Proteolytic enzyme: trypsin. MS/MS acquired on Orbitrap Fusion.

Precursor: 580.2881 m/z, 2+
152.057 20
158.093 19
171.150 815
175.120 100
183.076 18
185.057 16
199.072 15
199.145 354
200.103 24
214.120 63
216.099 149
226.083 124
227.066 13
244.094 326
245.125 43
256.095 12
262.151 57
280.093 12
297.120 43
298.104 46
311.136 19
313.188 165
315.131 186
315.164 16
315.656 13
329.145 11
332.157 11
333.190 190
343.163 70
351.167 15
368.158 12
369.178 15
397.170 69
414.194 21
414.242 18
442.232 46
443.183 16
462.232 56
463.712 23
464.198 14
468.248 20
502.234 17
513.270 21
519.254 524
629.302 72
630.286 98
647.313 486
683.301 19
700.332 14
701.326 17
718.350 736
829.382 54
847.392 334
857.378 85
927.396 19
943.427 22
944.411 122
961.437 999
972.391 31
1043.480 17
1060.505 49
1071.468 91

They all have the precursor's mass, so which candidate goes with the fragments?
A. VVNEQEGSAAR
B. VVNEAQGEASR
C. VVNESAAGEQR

Answer: B

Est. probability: 99%
Marked peaks:
175.120	y1
262.151	y2
333.190	y3
462.232	y4
519.254	y5
647.313	y6
718.350	y7
847.392	y8
961.437	y9
1060.505	y10
199.145	b2
313.188	b3
442.232	b4
513.270	b5
158.093	y1-17
245.125	y2-17
629.302	y6-18
630.286	y6-17
701.326	y7-17
351.167	y7-17^2
829.382	y8-18
943.427	y9-18
944.411	y9-17
1043.480	y10-17
171.150	a2
200.103	internal AQ
214.120	internal VN
216.099	internal NE-28
226.083	internal NE-18
244.094	internal NE
297.120	internal NEA-18
311.136	internal EAQ-18
315.131	internal NEA
329.145	internal EAQ
343.163	internal VNE